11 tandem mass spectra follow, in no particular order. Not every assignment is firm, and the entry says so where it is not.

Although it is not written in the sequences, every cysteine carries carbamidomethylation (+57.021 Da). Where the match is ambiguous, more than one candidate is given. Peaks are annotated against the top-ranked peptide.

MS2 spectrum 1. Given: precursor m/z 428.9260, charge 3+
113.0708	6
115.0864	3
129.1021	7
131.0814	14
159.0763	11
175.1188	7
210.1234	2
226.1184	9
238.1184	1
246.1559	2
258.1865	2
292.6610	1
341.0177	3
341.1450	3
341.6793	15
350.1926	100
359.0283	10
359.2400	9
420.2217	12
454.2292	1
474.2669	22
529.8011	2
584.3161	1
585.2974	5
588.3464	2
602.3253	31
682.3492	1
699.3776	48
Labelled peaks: y1 175.1188; y9++ 529.8011; y5 588.3464
Best match: ILKNEVN(deam)GKLR
Confidence in the match: low

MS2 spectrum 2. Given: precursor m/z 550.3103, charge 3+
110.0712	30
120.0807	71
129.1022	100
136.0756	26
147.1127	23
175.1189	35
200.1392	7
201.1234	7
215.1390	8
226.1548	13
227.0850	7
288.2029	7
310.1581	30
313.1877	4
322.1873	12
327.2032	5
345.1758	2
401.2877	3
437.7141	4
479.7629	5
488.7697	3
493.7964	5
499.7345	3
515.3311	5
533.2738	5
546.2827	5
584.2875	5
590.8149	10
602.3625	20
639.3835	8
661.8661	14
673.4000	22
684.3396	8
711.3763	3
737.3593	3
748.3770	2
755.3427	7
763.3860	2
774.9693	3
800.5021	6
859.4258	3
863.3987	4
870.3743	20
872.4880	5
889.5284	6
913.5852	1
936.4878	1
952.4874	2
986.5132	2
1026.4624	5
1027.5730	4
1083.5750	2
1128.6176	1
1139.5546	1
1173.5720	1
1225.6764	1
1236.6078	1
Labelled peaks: y1 175.1189; b2 226.1548; y2 288.2029; b3 327.2032; y3 401.2877; b7-H2O++ 479.7629; b7++ 488.7697; y4 515.3311; y5 602.3625; y10++ 661.8661; y6 673.4000; y7 1027.5730; y8 1128.6176; y9 1225.6764
Best match: KPTPPTK(bio)ASNLLR
Confidence in the match: fairly high
Molecular formula: C73H125N21O20S
Precursor error: -2.4 ppm
Explained intensity: 23%

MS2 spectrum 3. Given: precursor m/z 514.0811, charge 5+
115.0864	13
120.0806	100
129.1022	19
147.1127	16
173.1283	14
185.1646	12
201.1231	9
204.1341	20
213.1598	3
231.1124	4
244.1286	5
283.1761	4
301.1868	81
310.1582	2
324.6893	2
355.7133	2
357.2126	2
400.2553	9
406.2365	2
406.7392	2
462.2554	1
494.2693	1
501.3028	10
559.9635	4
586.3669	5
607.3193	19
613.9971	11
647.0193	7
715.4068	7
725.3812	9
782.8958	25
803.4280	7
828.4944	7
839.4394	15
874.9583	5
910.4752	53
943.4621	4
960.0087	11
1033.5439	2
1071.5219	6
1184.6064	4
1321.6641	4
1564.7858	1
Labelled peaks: a2 115.0864; F immonium 120.0806; y1-H2O 129.1022; y1 147.1127; int(TV-CO) 173.1283; int(TV) 201.1231; y2 204.1341; int(N(deam)K) 244.1286; y3-H2O 283.1761; y3 301.1868; y6++ 324.6893; int(IN(deam)K) 357.2126; y4 400.2553; int(IN(deam)KH) 494.2693; y5 501.3028; b16+++ 607.3193; b14++ 803.4280; b16++ 910.4752; b17++ 960.0087; b18++ 1033.5439
Best match: AAIN(deam)KHIQTLRDWGVDVFTVPGK
Confidence in the match: low
Other contenders: AAINKHIQ(deam)TLRDWGVDVFTVPGK, very low

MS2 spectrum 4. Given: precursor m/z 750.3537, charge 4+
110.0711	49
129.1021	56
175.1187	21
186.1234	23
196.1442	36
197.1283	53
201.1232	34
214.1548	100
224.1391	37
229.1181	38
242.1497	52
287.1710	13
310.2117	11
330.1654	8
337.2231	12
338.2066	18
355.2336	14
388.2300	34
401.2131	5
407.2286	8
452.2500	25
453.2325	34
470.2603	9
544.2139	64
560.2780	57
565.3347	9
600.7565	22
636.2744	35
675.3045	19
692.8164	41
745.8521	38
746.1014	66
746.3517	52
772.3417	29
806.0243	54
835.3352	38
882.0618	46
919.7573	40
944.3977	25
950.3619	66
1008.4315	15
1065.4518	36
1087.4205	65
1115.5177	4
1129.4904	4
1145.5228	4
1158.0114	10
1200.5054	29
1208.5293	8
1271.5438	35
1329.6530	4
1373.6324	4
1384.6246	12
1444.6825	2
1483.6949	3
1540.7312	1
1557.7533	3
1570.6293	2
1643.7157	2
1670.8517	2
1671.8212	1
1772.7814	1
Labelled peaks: H immonium 110.0711; y1 175.1187; int(GK) 186.1234; int(ID-CO) 201.1232; a2 214.1548; b2-H2O 224.1391; int(ID) 229.1181; b2 242.1497; int(TGK) 287.1710; int(DIT) 330.1654; b3-H2O 337.2231; b3-NH3 338.2066; b3 355.2336; y3 388.2300; int(TGKN) 401.2131; b4-H2O 452.2500; b4-NH3 453.2325; b4 470.2603; y9++ 544.2139; y5 560.2780; b5-H2O 565.3347; y10++ 600.7565; y11++ 636.2744; y6 675.3045; y12++ 692.8164; precursor-H2O++++ 745.8521; precursor-NH3++++ 746.1014; precursor-NH3++++ 13C 746.3517; y20+++ 772.3417; y21+++ 806.0243; y7 835.3352; y23+++ 882.0618; y24+++ 919.7573; y16++ 944.3977; y8 950.3619; y17++ 1008.4315; y18++ 1065.4518; y9 1087.4205; y19++ 1129.4904; y20++ 1158.0114; y10 1200.5054; y21++ 1208.5293; y11 1271.5438; y12 1384.6246; y13 1483.6949; y14 1643.7157; y15 1772.7814
Best match: QLIDITGKNQDECVIALHDCN(deam)GDVNR
Confidence in the match: high
Molecular formula: C122H200N38O46S2
Precursor error: -2.1 ppm
Explained intensity: 88%

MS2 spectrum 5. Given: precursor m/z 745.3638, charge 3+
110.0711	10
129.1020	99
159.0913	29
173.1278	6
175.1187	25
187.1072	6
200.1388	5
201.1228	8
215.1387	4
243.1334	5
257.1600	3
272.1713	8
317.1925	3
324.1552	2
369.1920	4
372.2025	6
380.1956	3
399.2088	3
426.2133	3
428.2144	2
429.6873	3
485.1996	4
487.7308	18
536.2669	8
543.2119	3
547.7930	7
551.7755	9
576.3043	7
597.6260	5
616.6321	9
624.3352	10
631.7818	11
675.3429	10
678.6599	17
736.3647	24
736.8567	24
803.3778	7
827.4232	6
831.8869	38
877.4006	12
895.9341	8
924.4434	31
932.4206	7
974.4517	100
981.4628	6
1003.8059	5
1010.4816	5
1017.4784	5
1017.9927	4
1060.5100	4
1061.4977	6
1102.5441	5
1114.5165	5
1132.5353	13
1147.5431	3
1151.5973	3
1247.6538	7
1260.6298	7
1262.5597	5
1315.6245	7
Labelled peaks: W immonium 159.0913; a2 173.1278; y1 175.1187; int(AK) 200.1388; b2 201.1228; int(GAK) 257.1600; y3 317.1925; b3-H2O 369.1920; int(WGK) 372.2025; b4-H2O 426.2133; int(KPSD) 428.2144; y10++ 487.7308; y11++ 551.7755; y21+++ 616.6321; y7 675.3429; y22+++ 678.6599; y18++ 803.3778; y19++ 831.8869; y9 877.4006; y20++ 895.9341; y21++ 924.4434; y10 974.4517; y22++ 1017.4784; b12 1061.4977; y11 1102.5441; b13-H2O 1114.5165; b13 1132.5353; b14 1260.6298
Best match: LSWGKGSSGGSGAKPSDAASEAAR
Confidence in the match: high
Molecular formula: C92H148N30O35
Precursor error: -1.2 ppm
Explained intensity: 56%

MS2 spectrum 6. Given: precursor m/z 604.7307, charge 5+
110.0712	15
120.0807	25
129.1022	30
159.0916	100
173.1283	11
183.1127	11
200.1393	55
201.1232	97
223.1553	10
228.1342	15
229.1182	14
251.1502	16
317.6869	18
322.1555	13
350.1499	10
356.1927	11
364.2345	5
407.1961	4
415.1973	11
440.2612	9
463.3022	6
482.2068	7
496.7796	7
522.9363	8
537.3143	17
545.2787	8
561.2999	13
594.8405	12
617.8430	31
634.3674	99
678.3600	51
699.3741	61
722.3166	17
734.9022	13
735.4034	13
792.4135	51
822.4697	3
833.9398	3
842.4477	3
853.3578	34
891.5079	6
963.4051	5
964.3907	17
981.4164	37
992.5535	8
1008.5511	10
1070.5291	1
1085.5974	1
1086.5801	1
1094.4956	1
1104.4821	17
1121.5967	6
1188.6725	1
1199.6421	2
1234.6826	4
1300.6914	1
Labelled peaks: H immonium 110.0712; F immonium 120.0807; a2 223.1553; b2 251.1502; b3 364.2345; b4 463.3022; y4 545.2787; b10++ 594.8405; y11++ 678.3600; y12++ 734.9022; y12++ 13C 735.4034; y14-NH3++ 833.9398; y14++ 842.4477; b10 1188.6725
Best match: HLLVPERETLFNTLANNREIINQQR via the M+1 peak
Confidence in the match: fairly high
Molecular formula: C131H216N42O40
Explained intensity: 17%

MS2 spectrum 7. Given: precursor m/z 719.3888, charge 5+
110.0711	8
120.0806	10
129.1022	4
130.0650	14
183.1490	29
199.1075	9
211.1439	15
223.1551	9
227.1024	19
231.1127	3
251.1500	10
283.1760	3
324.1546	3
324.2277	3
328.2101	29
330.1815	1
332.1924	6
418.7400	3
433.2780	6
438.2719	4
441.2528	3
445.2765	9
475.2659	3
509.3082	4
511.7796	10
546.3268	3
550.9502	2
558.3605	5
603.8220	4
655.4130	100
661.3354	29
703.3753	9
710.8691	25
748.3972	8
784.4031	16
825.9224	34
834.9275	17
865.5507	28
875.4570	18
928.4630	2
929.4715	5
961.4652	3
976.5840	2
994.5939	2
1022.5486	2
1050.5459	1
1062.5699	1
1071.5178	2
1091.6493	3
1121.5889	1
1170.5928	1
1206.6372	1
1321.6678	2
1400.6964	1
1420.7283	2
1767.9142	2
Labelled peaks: H immonium 110.0711; F immonium 120.0806; y1-H2O 129.1022; a2 223.1551; b2 251.1500; int(PGK) 283.1760; int(PEP) 324.1546; y3 332.1924; y4 445.2765; y5 558.3605; b10++ 603.8220; b11++ 661.3354; b12++ 710.8691; b13++ 784.4031; b14-H2O++ 825.9224; b14++ 834.9275; b15-H2O++ 875.4570; a8 1022.5486; b8 1050.5459; b21-NH3++ 1170.5928; b10 1206.6372; b11 1321.6678; b12 1420.7283; b15 1767.9142
Best match: HIQTLRDWGVDVFTVPGKGYSLPEPIQ(deam)LLNAK
Confidence in the match: medium
Other contenders: HIQTLRDWGVDVFTVPGKGYSLPEPIQLLNAK via the M+1 peak, very low

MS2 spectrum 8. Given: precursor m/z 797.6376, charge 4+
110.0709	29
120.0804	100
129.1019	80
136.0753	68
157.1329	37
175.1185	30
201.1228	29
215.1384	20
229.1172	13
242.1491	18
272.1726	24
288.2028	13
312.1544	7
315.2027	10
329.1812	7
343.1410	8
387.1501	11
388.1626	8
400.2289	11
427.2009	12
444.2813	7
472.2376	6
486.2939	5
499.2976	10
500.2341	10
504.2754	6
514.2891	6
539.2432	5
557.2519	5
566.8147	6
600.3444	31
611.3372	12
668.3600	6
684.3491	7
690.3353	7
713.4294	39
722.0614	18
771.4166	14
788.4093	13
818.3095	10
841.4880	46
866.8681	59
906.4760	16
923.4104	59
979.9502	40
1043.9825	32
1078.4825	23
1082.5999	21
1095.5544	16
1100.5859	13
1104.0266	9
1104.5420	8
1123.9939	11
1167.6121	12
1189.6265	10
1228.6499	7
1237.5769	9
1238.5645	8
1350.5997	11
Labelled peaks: F immonium 120.0804; y1 175.1185; int(TV) 201.1228; int(LT) 215.1384; int(DL) 229.1172; int(LQ) 242.1491; y2 272.1726; int(TVQ) 329.1812; b6-H2O++ 343.1410; int(QCV) 388.1626; y3 400.2289; y4 499.2976; y5 600.3444; y6 713.4294; b7 818.3095; y7 841.4880; b15++ 866.8681; b16++ 923.4104; b17++ 979.9502; b18++ 1043.9825; y9 1100.5859; b19++ 1123.9939; y10 1228.6499
Best match: DACERADEPQRFAADLLQCVQLTVQPR via the M+1 peak
Confidence in the match: high
Molecular formula: C133H216N42O45S2
Explained intensity: 53%

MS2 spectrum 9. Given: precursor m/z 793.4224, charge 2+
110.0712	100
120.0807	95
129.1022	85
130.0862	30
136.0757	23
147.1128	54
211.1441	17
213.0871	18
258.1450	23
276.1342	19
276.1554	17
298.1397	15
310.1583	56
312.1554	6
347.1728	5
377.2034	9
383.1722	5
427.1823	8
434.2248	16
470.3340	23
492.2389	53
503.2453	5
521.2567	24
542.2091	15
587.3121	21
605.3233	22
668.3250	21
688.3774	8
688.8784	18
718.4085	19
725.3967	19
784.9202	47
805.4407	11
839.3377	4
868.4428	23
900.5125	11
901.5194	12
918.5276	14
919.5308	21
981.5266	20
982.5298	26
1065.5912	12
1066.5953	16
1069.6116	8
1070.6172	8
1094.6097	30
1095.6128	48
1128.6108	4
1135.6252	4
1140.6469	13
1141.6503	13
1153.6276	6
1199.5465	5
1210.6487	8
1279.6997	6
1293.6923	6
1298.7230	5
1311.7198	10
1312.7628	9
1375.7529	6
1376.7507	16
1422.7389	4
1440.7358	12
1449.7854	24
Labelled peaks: H immonium 110.0712; F immonium 120.0807; y1-H2O 129.1022; y1-NH3 130.0862; y1 147.1128; y2-H2O 258.1450; y2 276.1554; y3 377.2034; y4 434.2248; b2 492.2389; y5-H2O 503.2453; y5 521.2567; b3-H2O 587.3121; b3 605.3233; y6 668.3250; b4 718.4085; b5 805.4407; y8 868.4428; b6-H2O 900.5125; b6-H2O 13C 901.5194; b6 918.5276; y9 981.5266; b7 1065.5912; b7 13C 1066.5953; y10 1094.6097
Best match: HK(bio)IISIFSGTEK
Confidence in the match: fairly high
Molecular formula: C72H116N18O20S
Precursor error: -2.0 ppm
Explained intensity: 57%

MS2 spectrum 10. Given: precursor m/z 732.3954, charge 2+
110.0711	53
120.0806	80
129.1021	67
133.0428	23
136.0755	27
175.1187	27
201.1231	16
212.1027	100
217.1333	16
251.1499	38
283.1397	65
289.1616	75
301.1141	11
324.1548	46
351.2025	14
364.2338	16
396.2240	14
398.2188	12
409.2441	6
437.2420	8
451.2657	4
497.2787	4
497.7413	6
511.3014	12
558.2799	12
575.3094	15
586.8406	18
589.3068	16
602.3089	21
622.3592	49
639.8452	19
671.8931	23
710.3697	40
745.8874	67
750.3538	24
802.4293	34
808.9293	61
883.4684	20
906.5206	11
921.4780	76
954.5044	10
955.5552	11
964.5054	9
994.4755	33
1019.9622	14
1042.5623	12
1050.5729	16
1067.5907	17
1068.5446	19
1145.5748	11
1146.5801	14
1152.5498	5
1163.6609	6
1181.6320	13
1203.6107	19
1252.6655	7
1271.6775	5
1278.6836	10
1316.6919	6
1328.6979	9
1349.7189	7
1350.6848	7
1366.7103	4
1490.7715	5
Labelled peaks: y1 175.1187; b2 212.1027; b3 283.1397; b4 396.2240; y5-H2O 497.2787; y8 1068.5446; y9 1181.6320; y10 1252.6655; b11-H2O 1271.6775; y11 1349.7189
Best match: NPALK(bio)AQSGPVR
Confidence in the match: low

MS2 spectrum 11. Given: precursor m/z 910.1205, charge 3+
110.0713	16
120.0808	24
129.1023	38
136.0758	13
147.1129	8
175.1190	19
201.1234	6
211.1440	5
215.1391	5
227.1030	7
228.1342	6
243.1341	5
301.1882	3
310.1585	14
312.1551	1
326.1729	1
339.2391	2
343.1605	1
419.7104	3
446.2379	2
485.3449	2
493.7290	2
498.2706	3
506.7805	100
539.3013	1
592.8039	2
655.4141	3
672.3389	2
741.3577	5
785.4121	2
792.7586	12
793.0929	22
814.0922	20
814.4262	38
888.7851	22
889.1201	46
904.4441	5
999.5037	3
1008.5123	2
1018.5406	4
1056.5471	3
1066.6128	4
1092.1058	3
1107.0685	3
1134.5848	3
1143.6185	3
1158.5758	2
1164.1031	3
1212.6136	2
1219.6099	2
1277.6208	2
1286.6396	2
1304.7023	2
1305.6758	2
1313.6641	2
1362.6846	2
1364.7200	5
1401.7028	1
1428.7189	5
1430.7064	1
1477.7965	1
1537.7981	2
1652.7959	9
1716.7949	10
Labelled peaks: nothing assigned
Best match: no reliable match

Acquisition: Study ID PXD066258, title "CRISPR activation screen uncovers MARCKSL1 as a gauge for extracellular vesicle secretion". Taxonomy: Homo sapiens. Cleaved with trypsin. These are HCD spectra.